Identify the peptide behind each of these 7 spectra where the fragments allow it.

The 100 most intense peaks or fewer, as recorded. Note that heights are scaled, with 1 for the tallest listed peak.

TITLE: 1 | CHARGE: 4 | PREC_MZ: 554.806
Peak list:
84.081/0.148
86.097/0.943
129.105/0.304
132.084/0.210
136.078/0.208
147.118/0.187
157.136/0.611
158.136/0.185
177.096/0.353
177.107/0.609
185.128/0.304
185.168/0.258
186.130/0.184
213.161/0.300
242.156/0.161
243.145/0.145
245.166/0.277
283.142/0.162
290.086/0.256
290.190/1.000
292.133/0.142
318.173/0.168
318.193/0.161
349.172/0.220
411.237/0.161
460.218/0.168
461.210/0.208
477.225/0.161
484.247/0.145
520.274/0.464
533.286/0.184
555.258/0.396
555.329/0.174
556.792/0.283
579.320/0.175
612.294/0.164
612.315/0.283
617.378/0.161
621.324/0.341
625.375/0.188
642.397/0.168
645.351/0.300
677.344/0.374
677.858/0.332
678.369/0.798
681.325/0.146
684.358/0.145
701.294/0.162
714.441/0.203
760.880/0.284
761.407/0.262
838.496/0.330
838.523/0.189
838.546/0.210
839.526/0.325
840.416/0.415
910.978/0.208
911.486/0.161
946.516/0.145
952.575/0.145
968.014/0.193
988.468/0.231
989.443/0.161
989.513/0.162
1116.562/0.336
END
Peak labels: none made
Possible identities: unassigned

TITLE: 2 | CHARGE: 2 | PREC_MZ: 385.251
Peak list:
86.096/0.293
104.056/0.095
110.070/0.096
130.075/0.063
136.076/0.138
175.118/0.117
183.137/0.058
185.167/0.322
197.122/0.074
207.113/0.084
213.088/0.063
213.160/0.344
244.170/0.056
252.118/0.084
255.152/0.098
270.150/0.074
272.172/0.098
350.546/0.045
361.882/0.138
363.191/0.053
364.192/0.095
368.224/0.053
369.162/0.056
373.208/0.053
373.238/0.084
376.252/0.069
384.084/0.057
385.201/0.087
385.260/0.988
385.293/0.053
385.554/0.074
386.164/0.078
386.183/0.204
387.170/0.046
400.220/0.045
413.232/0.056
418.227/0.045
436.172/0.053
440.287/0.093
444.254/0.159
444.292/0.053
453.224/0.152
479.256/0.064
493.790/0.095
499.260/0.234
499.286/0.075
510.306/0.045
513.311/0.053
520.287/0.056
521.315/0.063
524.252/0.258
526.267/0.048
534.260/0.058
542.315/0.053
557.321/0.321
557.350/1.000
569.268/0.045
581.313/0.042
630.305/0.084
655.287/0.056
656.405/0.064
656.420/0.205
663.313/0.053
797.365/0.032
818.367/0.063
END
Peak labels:
  86.10 immonium L/I
  175.12 y1
  185.17 a2
  213.16 b2
  272.17 y2
  376.25 precursor-H2O(2+)
  444.25 y4
  557.35 y5
  656.41 y6
Possible identities: {"IVLATPR": "leaning"}

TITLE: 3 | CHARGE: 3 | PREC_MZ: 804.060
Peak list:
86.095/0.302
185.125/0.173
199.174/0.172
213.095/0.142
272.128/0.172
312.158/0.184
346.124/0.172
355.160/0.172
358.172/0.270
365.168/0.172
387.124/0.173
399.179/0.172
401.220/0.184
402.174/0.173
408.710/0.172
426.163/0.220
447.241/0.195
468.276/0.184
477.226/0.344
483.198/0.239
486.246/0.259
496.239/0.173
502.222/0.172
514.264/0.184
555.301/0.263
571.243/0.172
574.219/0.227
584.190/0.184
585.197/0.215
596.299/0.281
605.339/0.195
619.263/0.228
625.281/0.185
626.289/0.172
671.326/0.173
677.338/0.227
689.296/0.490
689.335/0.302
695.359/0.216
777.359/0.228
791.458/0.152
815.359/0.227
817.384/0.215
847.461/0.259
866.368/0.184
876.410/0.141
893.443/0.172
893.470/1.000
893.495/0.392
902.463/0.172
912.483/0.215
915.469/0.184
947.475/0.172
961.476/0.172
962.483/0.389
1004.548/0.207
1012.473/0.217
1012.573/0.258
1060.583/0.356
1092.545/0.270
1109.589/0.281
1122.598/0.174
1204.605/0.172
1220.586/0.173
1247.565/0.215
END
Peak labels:
  86.10 immonium L/I
  477.23 y4
  555.30 y10(2+)
  677.34 y12(2+)
  689.30 y6
  915.47 y8
  1092.55 y10-NH3
  1109.59 y10
  1220.59 y11-H2O
Possible identities: {"TVYFDFQVGDEPPILPDMGNR": "doubtful"}

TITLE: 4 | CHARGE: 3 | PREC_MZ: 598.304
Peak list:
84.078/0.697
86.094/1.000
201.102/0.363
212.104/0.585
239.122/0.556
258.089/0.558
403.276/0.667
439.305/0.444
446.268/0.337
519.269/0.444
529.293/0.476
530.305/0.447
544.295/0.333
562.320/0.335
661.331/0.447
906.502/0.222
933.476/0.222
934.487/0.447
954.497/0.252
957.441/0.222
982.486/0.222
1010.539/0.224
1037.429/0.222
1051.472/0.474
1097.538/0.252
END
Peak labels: none made
Possible identities: unassigned

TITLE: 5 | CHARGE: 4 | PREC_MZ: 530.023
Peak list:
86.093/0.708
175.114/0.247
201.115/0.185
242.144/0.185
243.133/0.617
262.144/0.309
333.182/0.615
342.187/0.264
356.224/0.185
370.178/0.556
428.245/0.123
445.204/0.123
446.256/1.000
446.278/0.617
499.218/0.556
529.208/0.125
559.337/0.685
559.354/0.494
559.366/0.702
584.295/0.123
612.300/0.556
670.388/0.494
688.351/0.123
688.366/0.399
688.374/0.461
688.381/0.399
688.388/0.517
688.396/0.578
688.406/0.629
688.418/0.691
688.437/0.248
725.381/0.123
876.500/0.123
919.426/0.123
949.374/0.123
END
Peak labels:
  262.14 y2
  333.18 y3
  428.25 y4-H2O
  446.26 y4
  559.34 y5
  670.39 y6-H2O
  688.39 y6
Possible identities: {"VMENVGLGALPQYGELLADK": "tentative"}

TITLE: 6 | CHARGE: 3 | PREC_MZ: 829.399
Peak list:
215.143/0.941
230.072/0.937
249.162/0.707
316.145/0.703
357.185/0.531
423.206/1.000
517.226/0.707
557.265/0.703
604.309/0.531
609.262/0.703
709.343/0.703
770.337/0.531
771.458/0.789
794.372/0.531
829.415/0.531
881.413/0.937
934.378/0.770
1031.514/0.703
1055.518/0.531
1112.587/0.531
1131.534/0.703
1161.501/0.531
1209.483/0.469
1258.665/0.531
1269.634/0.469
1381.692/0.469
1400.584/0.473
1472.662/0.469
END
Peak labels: none made
Possible identities: unidentified

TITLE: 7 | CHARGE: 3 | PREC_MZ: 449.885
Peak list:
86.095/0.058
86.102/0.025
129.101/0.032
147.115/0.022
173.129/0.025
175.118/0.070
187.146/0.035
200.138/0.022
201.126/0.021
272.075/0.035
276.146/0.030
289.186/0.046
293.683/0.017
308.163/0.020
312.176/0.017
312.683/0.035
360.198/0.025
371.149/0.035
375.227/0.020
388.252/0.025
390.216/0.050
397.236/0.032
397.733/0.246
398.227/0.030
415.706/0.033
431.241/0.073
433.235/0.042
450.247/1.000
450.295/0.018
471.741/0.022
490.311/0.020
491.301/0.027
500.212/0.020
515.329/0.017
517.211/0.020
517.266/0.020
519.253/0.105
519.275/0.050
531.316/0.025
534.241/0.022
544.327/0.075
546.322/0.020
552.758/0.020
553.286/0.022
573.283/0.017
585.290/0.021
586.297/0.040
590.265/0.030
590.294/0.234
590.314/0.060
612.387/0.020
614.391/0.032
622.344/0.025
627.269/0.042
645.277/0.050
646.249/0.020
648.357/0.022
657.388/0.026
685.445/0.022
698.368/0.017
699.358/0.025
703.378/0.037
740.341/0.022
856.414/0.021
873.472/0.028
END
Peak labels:
  86.10 immonium L/I
  175.12 y1
  272.08 b2-H2O
  390.22 y3
  471.74 y8-NH3(2+)
  517.21 b4
  519.25 y4
  590.29 y5
  627.27 b5-H2O
  645.28 b5
  703.38 y6
  740.34 b6-H2O
Possible identities: {"EC[Carbamidomethyl]VQQLAENTR": "fairly confident"}
Modified residues: carbamidomethylation on C2
Molecular formula: C53H90N18O21S
Share of listed intensity explained: 22%
Bonds covered: 6 of 10
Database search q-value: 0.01

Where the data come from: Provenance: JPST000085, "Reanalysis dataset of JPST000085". Sample species: Homo sapiens. The digestion used trypsin. Spectra were acquired on TripleTOF 5600.